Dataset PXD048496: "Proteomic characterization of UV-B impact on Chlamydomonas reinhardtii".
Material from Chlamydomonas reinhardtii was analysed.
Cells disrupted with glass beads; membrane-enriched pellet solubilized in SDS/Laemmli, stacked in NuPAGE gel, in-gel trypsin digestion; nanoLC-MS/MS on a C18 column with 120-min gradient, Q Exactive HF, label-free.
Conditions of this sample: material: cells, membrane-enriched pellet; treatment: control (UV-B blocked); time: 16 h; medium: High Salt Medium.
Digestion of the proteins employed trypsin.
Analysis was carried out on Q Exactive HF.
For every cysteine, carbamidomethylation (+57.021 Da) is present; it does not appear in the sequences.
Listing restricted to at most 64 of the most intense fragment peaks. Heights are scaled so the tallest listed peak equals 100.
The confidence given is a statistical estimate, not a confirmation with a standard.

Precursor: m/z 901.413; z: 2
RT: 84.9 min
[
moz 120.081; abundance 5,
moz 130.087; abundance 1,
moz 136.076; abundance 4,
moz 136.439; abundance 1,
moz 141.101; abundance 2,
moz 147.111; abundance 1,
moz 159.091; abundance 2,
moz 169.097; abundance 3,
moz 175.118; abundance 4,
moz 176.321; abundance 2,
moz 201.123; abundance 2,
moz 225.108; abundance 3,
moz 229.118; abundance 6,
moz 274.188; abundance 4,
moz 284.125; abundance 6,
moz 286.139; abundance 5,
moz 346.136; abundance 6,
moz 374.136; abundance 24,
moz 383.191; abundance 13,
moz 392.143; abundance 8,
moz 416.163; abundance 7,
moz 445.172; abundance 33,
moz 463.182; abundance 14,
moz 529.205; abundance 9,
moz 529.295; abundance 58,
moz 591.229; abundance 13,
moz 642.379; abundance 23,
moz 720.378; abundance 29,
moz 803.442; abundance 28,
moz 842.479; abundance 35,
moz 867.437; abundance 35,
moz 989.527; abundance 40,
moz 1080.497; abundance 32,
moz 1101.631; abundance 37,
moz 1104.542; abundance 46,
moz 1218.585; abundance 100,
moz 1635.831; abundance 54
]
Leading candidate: IDGSFNDWFM[+15.9949]EAVVR
Estimated probability: 0.90
Elemental formula: C81H116N20O25S
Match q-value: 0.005
Source protein: Cytochrome b6-f complex subunit petO, chloroplastic (PETO, Q9LLC6)
Species: Chlamydomonas reinhardtii
Observed mass: 1800.811 Da
Order taken from the database: I1-D2, S4-W8, M10-V13
Fragment annotation:
120.081: imm(F)
159.091: imm(W)
175.118: y1
201.123: a2
229.118: b2
274.188: y2
286.139: b3
720.378: y6
803.442: y7-CH4SO
867.437: y7
1104.542: y9-CH4SO
1218.585: y10-CH4SO